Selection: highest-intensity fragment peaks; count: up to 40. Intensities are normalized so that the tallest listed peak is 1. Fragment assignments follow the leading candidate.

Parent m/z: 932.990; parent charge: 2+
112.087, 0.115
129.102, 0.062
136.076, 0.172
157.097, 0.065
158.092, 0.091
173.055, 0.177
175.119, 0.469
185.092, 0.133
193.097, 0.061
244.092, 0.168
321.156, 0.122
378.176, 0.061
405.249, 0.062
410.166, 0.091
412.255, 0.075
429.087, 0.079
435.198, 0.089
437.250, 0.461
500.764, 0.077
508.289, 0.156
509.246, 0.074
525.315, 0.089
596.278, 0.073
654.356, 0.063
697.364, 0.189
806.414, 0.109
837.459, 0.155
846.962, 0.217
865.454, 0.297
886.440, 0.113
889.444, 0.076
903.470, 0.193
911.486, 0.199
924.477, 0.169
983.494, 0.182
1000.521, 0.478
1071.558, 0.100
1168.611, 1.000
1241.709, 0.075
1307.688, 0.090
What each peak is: 175.119 y1 | 509.246 y5 | 596.278 y6 | 806.414 y8 | 903.470 y9 | 1000.521 y10 | 500.764 y10 2+ | 1071.558 y11 | 1168.611 y12 | 846.962 y17 2+ | 173.055 b1 | 244.092 b2 | 697.364 b6 | 865.454 b8 | 158.092 y1-NH3 | 321.156 y2-NH3 | 378.176 y3-NH3 | 435.198 y4-NH3 | 886.440 y9-NH3 | 983.494 y10-NH3 | 1307.688 y13-NH3 | 410.166 b4-H2O | 837.459 a8 | 924.477 precursor-NH3 2+ | 157.097 PS-CO internal | 185.092 PS internal | 405.249 PPPI internal | 112.087 immonium R-NH3 | 136.076 immonium Y
Top candidate: [Carbamyl]-EAPSLRPAPPPISGGGYR
How sure: 0.99
Share of listed intensity explained: 79%
Bonds covered: 10 of 17
Observed mass: 1863.965 Da
Order not shown by the fragments: P3-R6, P11-I12, G14-Y17

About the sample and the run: Taxon: Homo sapiens. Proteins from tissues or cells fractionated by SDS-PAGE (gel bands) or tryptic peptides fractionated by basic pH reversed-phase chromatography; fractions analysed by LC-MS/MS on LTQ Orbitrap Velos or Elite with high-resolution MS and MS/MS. Conditions of this sample: clinical group: histologically normal; time: adult; material: platelets; extract: SDS-PAGE gel protein fractionation; method: gel fractionation, LTQ Orbitrap Velos; fraction: 28. Fragment ions were generated by HCD.